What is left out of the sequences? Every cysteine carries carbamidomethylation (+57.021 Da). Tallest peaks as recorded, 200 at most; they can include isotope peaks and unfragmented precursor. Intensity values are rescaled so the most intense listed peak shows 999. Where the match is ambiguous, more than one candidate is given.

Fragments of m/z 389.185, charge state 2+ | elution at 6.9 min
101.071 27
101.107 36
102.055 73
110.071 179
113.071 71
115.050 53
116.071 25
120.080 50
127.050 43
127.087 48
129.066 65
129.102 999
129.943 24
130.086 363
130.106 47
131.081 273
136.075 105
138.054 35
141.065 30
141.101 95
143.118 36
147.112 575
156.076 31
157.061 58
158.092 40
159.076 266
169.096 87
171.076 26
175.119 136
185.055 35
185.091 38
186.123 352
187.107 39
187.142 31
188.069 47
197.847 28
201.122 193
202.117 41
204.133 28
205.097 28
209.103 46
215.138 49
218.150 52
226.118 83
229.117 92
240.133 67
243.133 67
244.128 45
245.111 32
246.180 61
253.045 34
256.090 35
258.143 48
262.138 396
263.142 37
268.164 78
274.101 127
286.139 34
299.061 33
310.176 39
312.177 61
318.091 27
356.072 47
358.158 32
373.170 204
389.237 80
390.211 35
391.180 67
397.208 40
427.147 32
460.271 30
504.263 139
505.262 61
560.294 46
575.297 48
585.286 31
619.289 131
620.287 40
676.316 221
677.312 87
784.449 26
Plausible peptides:
- TGDLEDK (near certain)
Mods: none
Elemental formula: C31H52N8O15
Monoisotopic mass: 776.3552 Da
Explained intensity: 55%
Cleavages seen: 6 of 6
Precursor neutral mass: 776.355 Da
Interpreted peaks: 129.102 y1-H2O, 147.112 y1, 262.138 y2, 130.086 y1-NH3, 131.081 a2, 159.076 b2, 676.316 y6, 373.170 y3-H2O, 504.263 y4, 619.289 y5, 274.101 b3, 102.055 imm(E), 391.180 y3, 505.262 y4 iso1, 130.106 y1-H2O iso1, 244.128 y2-H2O, 620.287 y5 iso1, 263.142 y2 iso1, 101.107 imm(K), 256.090 b3-H2O, 286.139 internal GDL, 245.111 y2-NH3, 358.158 internal DLE, 141.065 b2-H2O

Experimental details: Enzyme: trypsin. Note that the data were acquired on Q Exactive with HCD fragmentation.